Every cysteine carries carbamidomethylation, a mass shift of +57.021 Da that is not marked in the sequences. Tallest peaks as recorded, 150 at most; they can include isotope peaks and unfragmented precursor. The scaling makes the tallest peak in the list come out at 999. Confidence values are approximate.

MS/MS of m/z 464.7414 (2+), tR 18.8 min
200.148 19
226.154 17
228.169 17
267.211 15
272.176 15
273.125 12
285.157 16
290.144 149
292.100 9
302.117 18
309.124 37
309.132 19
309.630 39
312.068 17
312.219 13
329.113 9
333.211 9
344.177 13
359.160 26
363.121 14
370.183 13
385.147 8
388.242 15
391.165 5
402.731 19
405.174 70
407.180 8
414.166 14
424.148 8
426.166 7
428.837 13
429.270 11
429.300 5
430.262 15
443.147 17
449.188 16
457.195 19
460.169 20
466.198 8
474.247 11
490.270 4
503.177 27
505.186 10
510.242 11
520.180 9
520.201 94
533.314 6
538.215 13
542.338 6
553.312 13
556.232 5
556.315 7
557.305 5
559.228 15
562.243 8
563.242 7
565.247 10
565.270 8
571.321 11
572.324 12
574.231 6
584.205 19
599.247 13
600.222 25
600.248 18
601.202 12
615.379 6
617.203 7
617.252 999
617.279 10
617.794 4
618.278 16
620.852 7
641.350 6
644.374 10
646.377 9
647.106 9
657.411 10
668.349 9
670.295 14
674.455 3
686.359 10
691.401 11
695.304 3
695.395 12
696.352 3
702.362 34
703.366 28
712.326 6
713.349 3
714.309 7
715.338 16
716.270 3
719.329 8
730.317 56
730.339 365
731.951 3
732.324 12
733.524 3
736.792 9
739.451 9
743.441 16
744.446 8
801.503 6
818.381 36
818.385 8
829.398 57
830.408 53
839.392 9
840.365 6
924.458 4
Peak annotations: y2 +DR 290.144, y3 +D 405.174, y4 +D 520.201, y5 +P 617.252, y5(2+) 309.132, y6 +L 730.339, y7 +V 829.398, y2-NH3 273.125, y4-NH3 503.177, y5-H2O 599.247, y5-NH3 600.222, y6-H2O 712.326, y7 M+1 830.408
Top candidate: VVLPDDDR
Chance of being right: 99%
Molecular formula: C39H65N11O15
Monoisotopic mass: 927.4662 Da
Error: +2.2 ppm
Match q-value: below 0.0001
From protein: ATP phosphoribosyltransferase (hisG, Q579Q6)
Taxon: Brucella abortus
Order not shown by the fragments: D7-R8

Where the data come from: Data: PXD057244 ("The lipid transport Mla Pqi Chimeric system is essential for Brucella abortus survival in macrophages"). Sample from Brucella abortus. Recorded for this sample: material: cell lysate; extract: Strep-tag affinity pull-down of MpcA (MagStrep XT beads). Proteins were cut into peptides with trypsin. Acquired on timsTOF Pro.